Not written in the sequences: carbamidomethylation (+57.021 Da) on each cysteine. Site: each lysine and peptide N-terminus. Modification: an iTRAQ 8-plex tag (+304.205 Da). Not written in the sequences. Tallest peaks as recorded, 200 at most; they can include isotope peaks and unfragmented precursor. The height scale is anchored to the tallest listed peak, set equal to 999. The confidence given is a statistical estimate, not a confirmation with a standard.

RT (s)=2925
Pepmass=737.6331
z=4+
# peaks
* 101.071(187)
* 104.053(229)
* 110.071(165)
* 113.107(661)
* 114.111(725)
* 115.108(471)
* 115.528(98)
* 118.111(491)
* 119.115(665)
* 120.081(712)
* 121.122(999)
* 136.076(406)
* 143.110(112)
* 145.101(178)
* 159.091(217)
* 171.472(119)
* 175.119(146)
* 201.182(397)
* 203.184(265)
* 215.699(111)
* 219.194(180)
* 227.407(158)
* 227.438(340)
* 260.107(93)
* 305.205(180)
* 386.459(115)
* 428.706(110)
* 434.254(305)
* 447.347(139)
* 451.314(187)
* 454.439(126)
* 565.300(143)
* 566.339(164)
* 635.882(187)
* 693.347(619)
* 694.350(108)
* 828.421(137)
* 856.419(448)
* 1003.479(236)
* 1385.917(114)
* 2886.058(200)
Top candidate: EMQYFMQQWTGTNKDK (prob. 99%)
PTMs: only the fixed ones; Elemental formula: C110[13C]21H203N32[15N]3O37S2; Mass error: -3.5 ppm; Cleavages seen: 8 of 15; Organism: Capra hircus
Annotated peaks: imm. Q at 101.071, imm. M at 104.053, reporter ion at 113.107, reporter ion at 114.111, reporter ion at 115.108, reporter ion at 118.111, reporter ion at 119.115, reporter ion at 121.122, imm. Y at 136.076, imm. W at 159.091, internal-MQ at 260.107, b1 at 434.254, y1 at 451.314, b2 at 565.300, y2 at 566.339, y6²⁺ at 635.882, b3 at 693.347, b3 iso1 at 694.350, a4 at 828.421, b4 at 856.419, b5 at 1003.479

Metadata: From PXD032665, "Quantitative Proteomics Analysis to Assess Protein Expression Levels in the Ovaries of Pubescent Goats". The sample material stems from Capra hircus. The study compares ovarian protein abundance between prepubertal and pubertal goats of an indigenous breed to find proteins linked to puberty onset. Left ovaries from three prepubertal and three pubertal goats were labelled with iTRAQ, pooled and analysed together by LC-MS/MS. Experimental condition: strain: Anhui white goat; material: ovary; itraq mix: prepubertal and pubertal ovaries. Proteolytic enzyme: trypsin. These spectra were measured on Q Exactive HF.